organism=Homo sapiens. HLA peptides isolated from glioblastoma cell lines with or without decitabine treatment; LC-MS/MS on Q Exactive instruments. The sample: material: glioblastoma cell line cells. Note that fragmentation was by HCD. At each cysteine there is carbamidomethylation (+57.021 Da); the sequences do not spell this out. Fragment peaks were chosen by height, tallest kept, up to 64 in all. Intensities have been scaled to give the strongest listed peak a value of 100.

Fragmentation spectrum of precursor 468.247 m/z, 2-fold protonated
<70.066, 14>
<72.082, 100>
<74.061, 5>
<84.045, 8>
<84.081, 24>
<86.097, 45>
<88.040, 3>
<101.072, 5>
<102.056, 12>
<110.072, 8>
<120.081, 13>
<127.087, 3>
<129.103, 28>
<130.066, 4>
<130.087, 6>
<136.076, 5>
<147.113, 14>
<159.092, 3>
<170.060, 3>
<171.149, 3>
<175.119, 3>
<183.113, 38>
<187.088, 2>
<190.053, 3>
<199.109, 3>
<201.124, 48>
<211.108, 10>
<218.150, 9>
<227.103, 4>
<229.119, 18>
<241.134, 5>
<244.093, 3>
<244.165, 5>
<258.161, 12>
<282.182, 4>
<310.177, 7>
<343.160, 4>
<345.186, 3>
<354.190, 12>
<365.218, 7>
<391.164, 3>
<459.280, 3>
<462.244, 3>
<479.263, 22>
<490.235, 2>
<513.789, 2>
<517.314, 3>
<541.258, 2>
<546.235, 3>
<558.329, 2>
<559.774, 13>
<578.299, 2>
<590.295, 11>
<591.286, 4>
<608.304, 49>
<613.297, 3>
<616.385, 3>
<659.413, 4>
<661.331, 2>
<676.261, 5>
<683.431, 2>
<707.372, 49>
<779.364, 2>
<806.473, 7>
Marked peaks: 147.11: y1 | 218.15: y2 | 365.22: y3 | 479.26: y4 | 608.30: y5 | 707.37: y6 | 354.19: y6++ | 229.12: b2 | 129.10: y1-H2O | 130.09: y1-NH3 | 211.11: b2-H2O | 310.18: b3-H2O | 102.06: a1 | 201.12: a2 | 244.09: int Q(+0.98)N | 343.16: int VQ(+0.98)N | 391.16: int Q(+0.98)NF | 72.08: Imm-V | 84.05: Imm-E-H2O | 84.08: Imm-K-NH3 | 120.08: Imm-F
Best match: EVVQ(+0.98)NFAK
Posterior probability: 98%
Mods: deamidation on Q4 | Calculated monoisotopic mass: 934.4760 Da | Explained intensity: 63% | Cleavages seen: 6 of 7 | Organism: Homo sapiens | Residues the ladder does not order: E1-V2